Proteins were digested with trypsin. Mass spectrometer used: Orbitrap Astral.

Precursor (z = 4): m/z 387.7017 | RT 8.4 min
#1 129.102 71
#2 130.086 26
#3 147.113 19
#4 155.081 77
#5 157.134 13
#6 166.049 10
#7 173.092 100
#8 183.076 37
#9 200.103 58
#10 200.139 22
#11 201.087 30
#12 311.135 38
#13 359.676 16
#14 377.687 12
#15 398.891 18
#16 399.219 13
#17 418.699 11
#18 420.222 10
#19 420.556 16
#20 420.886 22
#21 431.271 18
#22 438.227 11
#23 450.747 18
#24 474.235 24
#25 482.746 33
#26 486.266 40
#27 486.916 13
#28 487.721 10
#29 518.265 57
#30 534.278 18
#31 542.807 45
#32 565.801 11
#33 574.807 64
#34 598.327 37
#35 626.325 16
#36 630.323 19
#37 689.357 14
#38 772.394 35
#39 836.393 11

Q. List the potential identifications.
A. AEAQIAKM[Oxidation]EEQRK 0.99

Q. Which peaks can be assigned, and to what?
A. y1 at 147.113, y3 at 431.271, y5 at 689.357, y6 at 836.393, y6 2+ at 418.699, y7 2+ at 482.746, y8 2+ at 518.265, y9 2+ at 574.807, b2 at 201.087, y1-H2O at 129.102, y1-NH3 at 130.086, y6-CH4SO at 772.394, y7-CH4SO 2+ at 450.747, y7-NH3 2+ at 474.235, y8-CH4SO 2+ at 486.266, y9-CH4SO 2+ at 542.807, y9-H2O 2+ at 565.801, y10-NH3 2+ at 630.323, b2-H2O at 183.076, a2 at 173.092, int. AQ at 200.103, int. AK at 200.139